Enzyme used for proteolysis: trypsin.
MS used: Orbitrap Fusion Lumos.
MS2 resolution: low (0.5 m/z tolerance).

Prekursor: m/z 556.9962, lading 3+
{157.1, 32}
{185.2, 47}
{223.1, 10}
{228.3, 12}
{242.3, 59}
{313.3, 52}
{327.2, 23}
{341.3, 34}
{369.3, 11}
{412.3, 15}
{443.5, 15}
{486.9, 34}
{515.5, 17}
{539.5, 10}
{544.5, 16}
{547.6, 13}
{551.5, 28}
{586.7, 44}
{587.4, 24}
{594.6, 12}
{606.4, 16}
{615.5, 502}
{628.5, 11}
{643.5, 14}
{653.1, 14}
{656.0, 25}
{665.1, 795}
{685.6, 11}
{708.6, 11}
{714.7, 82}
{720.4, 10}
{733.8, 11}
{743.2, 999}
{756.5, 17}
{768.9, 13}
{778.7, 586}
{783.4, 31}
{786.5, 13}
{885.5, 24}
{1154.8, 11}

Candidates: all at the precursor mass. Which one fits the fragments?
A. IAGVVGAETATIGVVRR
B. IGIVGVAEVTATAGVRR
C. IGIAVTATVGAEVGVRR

A

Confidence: 99%
Peak assignments:
mz,ion
185.2,b2
242.3,b3
341.3,b4
486.9,y9²⁺
615.5,y12²⁺
656.0,y13-H2O²⁺
665.1,y13²⁺
714.7,y14²⁺
743.2,y15²⁺
778.7,y16²⁺